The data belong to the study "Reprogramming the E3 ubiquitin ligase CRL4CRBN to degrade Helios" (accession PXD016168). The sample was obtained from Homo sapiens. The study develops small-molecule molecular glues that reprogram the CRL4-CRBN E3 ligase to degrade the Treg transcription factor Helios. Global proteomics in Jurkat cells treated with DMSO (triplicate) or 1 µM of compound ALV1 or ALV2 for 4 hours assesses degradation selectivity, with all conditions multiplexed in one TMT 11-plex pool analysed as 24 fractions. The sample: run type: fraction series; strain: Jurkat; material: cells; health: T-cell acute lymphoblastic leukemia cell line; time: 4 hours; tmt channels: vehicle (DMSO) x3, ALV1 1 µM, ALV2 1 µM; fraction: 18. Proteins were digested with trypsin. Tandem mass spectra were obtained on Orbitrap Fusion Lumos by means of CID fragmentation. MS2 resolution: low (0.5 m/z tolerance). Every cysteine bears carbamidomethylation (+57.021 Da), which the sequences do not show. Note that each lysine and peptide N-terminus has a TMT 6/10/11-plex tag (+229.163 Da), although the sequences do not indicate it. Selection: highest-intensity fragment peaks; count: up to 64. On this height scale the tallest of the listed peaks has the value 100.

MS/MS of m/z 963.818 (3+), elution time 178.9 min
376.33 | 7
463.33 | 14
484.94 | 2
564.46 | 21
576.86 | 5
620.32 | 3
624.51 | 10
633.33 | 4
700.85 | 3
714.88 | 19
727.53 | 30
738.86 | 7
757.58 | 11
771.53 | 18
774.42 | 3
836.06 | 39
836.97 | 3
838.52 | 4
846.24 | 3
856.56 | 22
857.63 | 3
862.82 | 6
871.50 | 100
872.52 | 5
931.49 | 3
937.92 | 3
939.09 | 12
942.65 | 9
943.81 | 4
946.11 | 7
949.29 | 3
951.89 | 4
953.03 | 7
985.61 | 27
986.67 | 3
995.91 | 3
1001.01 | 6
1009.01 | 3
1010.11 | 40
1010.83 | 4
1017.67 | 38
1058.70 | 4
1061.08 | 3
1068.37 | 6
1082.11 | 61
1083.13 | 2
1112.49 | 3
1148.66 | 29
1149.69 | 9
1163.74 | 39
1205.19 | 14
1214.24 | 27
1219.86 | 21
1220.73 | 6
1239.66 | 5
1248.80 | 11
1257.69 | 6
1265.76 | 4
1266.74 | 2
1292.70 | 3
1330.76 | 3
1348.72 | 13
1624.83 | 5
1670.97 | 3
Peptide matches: {"FGGEHNPPSIYLEAYEEYTSK": 0.99}
Cleavages seen: 15 of 20; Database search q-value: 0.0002; Protein: Serine/threonine-protein kinase B-raf (BRAF, P15056); Location: 68-88; Taxon: Homo sapiens; Neutral mass: 2888.432 Da; Order taken from the database: F1-E4, H5-N6, P8-S9
Fragment assignments: 376.33 -> y1 | 463.33 -> y2 or a3 | 484.94 -> b7²⁺ | 564.46 -> y3 | 576.86 -> b9²⁺ | 620.32 -> b4 | 624.51 -> b10-H2O²⁺ | 633.33 -> b10²⁺ | 714.88 -> b11²⁺ | 727.53 -> y4 | 757.58 -> b5 or y17³⁺ | 771.53 -> b12²⁺ | 836.06 -> b13²⁺ | 856.56 -> y5 | 857.63 -> y5+i | 871.50 -> b6 or b14²⁺ | 985.61 -> y6 | 986.67 -> y6+i | 1010.11 -> y15²⁺ | 1017.67 -> b16²⁺ | 1082.11 -> b17²⁺ | 1148.66 -> y7 | 1149.69 -> y7+i | 1163.74 -> b18²⁺ | 1205.19 -> b19-H2O²⁺ | 1214.24 -> b19²⁺ | 1219.86 -> y19-H2O²⁺ or y8 | 1265.76 -> b10 | 1266.74 -> b10+i | 1330.76 -> y9-H2O | 1348.72 -> y9 | 1624.83 -> y11 | 1670.97 -> b13